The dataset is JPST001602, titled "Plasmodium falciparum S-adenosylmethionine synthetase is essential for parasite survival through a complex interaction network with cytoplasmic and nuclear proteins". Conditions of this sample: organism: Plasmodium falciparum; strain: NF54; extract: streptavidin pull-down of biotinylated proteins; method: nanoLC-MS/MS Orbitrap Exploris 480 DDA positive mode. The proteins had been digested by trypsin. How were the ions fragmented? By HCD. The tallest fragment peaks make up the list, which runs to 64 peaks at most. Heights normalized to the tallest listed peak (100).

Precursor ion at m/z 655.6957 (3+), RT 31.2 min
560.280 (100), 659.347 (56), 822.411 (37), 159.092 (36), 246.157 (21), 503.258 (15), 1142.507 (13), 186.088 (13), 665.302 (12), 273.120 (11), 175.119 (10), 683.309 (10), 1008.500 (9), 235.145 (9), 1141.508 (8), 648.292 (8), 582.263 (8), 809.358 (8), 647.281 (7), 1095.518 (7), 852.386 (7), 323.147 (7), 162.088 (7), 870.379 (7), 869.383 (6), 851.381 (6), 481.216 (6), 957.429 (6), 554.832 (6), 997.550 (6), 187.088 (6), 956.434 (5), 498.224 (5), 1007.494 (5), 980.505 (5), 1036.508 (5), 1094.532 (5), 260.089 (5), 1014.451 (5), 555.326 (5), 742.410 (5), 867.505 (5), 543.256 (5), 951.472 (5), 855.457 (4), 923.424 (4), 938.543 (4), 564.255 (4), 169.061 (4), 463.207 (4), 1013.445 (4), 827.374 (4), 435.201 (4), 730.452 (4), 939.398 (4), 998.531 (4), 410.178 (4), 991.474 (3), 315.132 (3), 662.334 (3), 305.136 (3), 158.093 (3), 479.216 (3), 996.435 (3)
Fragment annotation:
* 659.347 = b7
* 742.410 = y7
* 855.457 = b9
* 980.505 = y10-NH3
* 997.550 = y10
Rank 1: SASKGDLPVIPSAPVDLNGK
Probability correct: 55%
Likely also present: NAHSATTWSGQYVGGAEAR (3+), giving y1 175.119, b2 186.088, y2 246.157, b3 323.147, b4 410.178, b5 481.216, y5 503.258, y6 560.280, b6 582.263, b7 683.309, y8 822.411, y10 1007.494, b10 1013.445, b11 1141.508